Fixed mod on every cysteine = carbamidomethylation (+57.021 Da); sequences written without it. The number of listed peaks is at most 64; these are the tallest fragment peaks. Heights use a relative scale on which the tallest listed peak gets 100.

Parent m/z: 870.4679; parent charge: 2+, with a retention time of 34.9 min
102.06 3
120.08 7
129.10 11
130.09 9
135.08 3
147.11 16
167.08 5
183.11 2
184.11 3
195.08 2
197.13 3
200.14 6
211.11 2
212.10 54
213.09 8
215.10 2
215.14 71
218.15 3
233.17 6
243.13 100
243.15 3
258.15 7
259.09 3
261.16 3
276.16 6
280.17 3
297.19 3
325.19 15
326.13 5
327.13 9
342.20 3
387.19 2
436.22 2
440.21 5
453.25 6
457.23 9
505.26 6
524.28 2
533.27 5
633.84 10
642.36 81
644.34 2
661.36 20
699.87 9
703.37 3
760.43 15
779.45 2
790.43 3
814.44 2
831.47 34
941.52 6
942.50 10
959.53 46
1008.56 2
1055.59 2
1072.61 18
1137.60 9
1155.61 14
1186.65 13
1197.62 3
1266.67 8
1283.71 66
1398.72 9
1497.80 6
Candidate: LEVDPNIQAVRTQEK
Est. probability: 99%
Mods: none
Calculated monoisotopic mass: 1738.9214 Da
Error: -0.1 ppm
Share of listed intensity explained: 87%
Backbone bonds with an ion: 12 of 14
Organism: Mus musculus
Observed mass: 1738.921 Da
Order taken from the database: L1-E2, T12-Q13
Assignments: 102.06 is immonium E, 129.10 is y1-H2O, 130.09 is y1-NH3, 147.11 is y1, 184.11 is internal PN-CO, 212.10 is internal PN, 213.09 is internal DP, 215.10 is internal VD, 215.14 is a2, 243.13 is b2, 258.15 is y2-H2O, 276.16 is y2, 325.19 is internal PNI, 327.13 is internal DPN, 342.20 is b3, 387.19 is y3-NH3, 440.21 is internal DPNI, 453.25 is internal PNIQ, 457.23 is b4, 505.26 is y4, 524.28 is internal PNIQA, 633.84 is y11-NH3++, 642.36 is y11++, 644.34 is y5-NH3, 661.36 is y5, 699.87 is y12++, 760.43 is y6, 814.44 is y7-NH3, 831.47 is y7, 941.52 is y8-H2O, 942.50 is y8-NH3, 959.53 is y8, 1055.59 is y9-NH3, 1072.61 is y9, 1186.65 is y10, 1266.67 is y11-NH3, 1283.71 is y11, 1398.72 is y12, 1497.80 is y13

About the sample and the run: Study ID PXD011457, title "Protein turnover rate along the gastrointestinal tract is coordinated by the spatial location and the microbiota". The sample is from Mus musculus. Experimental condition: treatment: germ-free. The protease here was trypsin. Frag. method: HCD.